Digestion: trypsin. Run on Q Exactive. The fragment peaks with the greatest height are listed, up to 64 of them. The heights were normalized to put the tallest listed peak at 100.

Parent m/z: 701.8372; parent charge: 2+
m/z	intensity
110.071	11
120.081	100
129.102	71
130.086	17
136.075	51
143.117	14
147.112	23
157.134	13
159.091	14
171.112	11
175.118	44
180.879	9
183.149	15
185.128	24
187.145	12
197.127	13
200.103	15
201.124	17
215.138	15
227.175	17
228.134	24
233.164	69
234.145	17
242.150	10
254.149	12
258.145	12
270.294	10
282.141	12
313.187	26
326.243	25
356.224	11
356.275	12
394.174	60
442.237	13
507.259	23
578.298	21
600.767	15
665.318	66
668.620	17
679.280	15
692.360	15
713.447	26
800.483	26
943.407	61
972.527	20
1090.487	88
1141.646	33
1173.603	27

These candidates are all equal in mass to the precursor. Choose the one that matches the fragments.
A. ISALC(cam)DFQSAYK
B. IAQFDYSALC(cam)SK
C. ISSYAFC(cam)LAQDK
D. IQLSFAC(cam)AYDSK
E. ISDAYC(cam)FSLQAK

Option: B; peptide: IAQFDYSALC(cam)SK. Tally of matched b and y ions: 2 for A, 8 for B, 2 for C, 3 for D and 2 for E.

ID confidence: very strong
Assignments:
- immonium F, 120.081
- y9, 1090.487
- y1-H2O, 129.102
- y3, 394.174
- immonium Y, 136.075
- b3, 313.187
- b2, 185.128
- y1, 147.112
- y4, 507.259
- y5, 578.298
- y1-NH3, 130.086
- y2, 234.145
- internal AQ, 200.103
- y10-H2O++, 600.767
- a2, 157.134